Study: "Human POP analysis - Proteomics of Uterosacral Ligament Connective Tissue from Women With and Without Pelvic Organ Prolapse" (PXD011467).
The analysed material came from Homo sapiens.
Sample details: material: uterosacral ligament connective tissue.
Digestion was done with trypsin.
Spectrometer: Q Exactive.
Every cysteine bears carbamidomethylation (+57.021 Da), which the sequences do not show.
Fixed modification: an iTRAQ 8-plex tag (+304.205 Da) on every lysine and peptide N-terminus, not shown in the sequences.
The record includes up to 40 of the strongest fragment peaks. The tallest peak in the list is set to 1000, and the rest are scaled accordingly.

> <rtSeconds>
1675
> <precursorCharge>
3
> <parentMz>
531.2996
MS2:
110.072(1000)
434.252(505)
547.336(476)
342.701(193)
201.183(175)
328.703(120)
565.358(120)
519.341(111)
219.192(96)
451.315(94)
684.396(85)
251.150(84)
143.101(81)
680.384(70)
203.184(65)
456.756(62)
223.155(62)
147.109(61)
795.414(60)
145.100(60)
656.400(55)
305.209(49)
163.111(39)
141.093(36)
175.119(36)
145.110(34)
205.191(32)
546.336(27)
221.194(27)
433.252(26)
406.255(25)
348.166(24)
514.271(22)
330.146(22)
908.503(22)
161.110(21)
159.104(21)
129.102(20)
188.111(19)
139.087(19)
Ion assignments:
y1 451.315
y2 565.358
y3 680.384
y4 795.414
b1 434.252
b2 547.336
b3 684.396
b3^2+ 342.701
b5^2+ 456.756
b6^2+ 514.271
a1 406.255
a2 519.341
a3 656.400
LH-CO internal 223.155
LH internal 251.150
immonium H 110.072
whole tag 305.209
Candidate peptides:
- ELHLDN[Deamidated]NK (near certain)
Formula: C55[13C]14H114N18[15N]2O22
Monoisotopic mass: 1590.8827 Da
Precursor mass error: -3.6 ppm
Backbone bonds with an ion: 7 of 7
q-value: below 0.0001
Observed mass: 1590.877 Da
Residues whose order the peaks leave open: none